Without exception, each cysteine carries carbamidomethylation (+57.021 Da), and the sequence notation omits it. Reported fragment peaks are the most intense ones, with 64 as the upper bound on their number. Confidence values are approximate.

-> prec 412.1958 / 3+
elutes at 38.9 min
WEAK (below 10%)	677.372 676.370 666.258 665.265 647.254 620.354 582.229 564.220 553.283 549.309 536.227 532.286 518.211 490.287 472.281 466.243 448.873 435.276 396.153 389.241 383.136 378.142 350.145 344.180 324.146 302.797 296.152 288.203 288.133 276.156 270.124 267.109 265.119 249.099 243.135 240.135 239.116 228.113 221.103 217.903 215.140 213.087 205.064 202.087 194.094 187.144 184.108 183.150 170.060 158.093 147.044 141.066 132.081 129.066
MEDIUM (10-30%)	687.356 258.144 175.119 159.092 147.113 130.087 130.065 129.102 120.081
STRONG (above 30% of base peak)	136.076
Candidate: YEEHWTLEK
Confidence: secure, 99%
Alternative assignments: none in contention
PTMs: none
Chemical formula: C57H79N13O18
Mass error: -0.8 ppm
Intensity explained: 50%
From protein: Phenylalanine--tRNA ligase beta subunit (pheT, B4ETL1)
Position in protein: 601-609
Protein's organism: Proteus mirabilis
Precursor neutral mass: 1233.566 Da
Ions assigned: y1 147.113 | y2 276.156 | y3 389.241 | y4 490.287 | y5 676.370 | y1-H2O 129.102 | y1-NH3 130.087 | y2-H2O 258.144 | y4-H2O 472.281 | a2 265.119 | internal TLE 344.180 | internal EEH-H2O 378.142 | internal EEH 396.153 | internal EEHW 582.229 | immonium Y 136.076 | immonium W 159.092

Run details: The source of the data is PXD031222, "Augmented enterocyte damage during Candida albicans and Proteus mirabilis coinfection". The study covers Candida albicans and Proteus mirabilis HI4320. Recorded for this sample: strain: HI4320; medium: KBM cell culture medium; treatment: none (unconditioned medium); time: 5 h. Proteins were digested with trypsin. Spectra from Q Exactive HF.